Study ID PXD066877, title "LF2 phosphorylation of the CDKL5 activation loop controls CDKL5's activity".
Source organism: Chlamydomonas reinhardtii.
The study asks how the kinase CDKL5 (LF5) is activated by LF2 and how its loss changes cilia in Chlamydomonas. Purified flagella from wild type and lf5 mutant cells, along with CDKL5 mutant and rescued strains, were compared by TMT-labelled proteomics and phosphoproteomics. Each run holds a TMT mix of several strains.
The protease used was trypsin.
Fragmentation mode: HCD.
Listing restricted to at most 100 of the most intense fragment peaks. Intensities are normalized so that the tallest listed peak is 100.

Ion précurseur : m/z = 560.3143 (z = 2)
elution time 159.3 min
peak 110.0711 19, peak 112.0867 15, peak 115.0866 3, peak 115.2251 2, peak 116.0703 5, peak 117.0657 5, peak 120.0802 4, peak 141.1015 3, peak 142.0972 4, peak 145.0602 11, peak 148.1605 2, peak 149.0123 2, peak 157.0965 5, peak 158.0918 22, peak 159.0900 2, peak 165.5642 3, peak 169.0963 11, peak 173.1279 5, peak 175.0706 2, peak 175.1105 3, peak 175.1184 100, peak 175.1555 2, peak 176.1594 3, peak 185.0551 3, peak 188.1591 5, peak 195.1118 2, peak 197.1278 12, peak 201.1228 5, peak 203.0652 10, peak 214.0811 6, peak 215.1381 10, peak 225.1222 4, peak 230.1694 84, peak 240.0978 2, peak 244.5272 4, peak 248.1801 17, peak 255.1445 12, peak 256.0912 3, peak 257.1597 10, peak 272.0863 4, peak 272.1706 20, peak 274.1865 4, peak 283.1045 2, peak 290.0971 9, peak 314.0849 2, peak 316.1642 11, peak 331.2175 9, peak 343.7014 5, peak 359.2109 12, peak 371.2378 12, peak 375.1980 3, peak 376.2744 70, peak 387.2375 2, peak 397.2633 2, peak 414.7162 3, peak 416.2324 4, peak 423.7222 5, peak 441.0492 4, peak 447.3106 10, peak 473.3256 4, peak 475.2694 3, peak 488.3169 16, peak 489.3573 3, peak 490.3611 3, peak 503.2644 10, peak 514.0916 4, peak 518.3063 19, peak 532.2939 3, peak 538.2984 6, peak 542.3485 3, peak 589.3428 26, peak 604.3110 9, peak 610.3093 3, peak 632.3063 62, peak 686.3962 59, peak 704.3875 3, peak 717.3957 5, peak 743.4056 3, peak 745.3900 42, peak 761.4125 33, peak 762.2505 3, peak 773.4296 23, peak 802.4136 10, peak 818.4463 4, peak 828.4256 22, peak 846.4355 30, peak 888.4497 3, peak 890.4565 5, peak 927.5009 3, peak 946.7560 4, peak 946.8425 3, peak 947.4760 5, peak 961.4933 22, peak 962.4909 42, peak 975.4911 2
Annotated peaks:
175.1184,y1 +R
274.1865,y2 +V
488.3169,y4 +LT
704.3875,y6 +SE
761.4125,y7 +G
359.2109,b1 +[TMT6plex]-E
416.2324,b2 +G
503.2644,b3 +S
632.3063,b4 +E
745.3900,b5 +L
846.4355,b6 +T
158.0918,y1-NH3
257.1597,y2-NH3
743.4056,y7-H2O
828.4256,b6-H2O
927.5009,b7-H2O
331.2175,a1
475.2694,a3
604.3110,a4
717.3957,a5
818.4463,a6
117.0657,internal-GS-CO
145.0602,internal-GS
173.1279,internal-TV-CO
197.1278,internal-LT-H2O
201.1228,internal-TV
215.1381,internal-LT
112.0867,immonium R-NH3
230.1694,whole tag
What it could be:
#1 [TMT6plex]-EGSELTVR: 99%
Chemical formula: C44[13C]4H83N12[15N]O17
Calculated monoisotopic mass: 1118.6134 Da
Observed mass: 1118.614 Da
Residues the ladder does not order: none